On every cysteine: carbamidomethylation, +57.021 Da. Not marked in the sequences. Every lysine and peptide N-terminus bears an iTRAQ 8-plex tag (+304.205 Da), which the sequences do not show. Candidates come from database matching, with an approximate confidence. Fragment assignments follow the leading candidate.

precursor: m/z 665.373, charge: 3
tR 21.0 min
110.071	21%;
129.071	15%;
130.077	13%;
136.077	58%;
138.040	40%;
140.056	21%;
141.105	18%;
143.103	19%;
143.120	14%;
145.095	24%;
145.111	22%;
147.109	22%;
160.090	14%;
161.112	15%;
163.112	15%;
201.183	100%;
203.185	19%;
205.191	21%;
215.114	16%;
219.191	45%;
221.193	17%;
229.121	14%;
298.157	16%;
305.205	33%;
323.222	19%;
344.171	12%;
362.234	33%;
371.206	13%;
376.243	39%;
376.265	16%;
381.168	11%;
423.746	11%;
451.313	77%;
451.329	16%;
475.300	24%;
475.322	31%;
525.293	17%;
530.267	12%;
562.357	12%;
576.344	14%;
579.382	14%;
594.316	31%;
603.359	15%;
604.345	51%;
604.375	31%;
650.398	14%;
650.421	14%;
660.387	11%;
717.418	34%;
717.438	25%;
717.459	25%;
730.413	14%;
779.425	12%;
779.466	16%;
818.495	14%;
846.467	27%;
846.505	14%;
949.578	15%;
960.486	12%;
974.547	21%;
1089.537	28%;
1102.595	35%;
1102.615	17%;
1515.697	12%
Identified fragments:
  451.31 y1+ +K
  579.38 y2+ +Q
  650.42 y3+ +A
  779.47 y4+ +E
  949.58 y6+ +GI
  376.24 b1+ +A
  475.32 b2+ +V
  717.44 b4+ +EL
  974.55 b6+ +EQ
  1102.60 b8+ +AG
  562.36 y2-NH3+
Peptide: AVELEQAGIEAQK
Confidence in the match: 99%
Mods: only the fixed ones
Calculated monoisotopic mass: 1993.1305 Da
Share of listed intensity explained: 20%
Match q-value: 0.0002
From protein: WEB family protein (Ahy_A05g024893, A0A445D6Z3)
Position in protein: 183-195
Organism: Arachis hypogaea
Measured neutral mass: 1993.097 Da

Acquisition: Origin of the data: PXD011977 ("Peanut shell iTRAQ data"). Biological source: Arachis hypogaea. Sample conditions: run type: fraction series; material: shell; extract: high-pH reversed-phase peptide fraction; itraq channels: mixed treatment conditions. Proteins were digested with trypsin. Which instrument? TripleTOF 5600.